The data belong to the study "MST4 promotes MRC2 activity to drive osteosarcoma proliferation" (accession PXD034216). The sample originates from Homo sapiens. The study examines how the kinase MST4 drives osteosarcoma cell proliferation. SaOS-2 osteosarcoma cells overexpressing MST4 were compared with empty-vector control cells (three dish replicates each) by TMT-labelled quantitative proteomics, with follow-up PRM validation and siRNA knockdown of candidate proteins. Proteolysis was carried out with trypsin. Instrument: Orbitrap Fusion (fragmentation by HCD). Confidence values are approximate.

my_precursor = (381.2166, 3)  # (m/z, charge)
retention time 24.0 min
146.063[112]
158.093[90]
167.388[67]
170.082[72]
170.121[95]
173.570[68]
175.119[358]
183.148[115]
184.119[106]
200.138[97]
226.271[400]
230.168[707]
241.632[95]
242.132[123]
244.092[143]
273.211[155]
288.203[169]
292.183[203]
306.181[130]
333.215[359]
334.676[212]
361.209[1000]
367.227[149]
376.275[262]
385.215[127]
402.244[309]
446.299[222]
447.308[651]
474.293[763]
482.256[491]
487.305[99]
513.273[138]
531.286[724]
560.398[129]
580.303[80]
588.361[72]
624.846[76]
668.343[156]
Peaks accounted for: 175.119 [y1 +R], 288.203 [y2 +L], 402.244 [y3 +N], 531.286 [y4 +E], 668.343 [y5 +H], 334.676 [y5^2], 361.209 [b1 +[+229.1629]-M], 474.293 [b2 +I], 306.181 [b3^2 +H], 158.093 [y1-NH3], 385.215 [y3-NH3], 513.273 [y4-H2O], 333.215 [a1], 446.299 [a2], 244.092 [EN internal], 230.168 [cleaved tag]
Leading candidate: [+229.1629]-MIHENLR - very high
Modified residues: a TMT 6/10/11-plex tag on the N-terminus
Elemental formula: C46[13C]4H85N14[15N]O13S
Monoisotopic mass: 1140.6277 Da
Precursor mass error: +0.3 ppm
Intensity explained: 60%
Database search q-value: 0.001
Protein match: Nucleolus and neural progenitor protein (NEPRO, Q6NW34)
Location: 522-528
Neutral mass: 1140.628 Da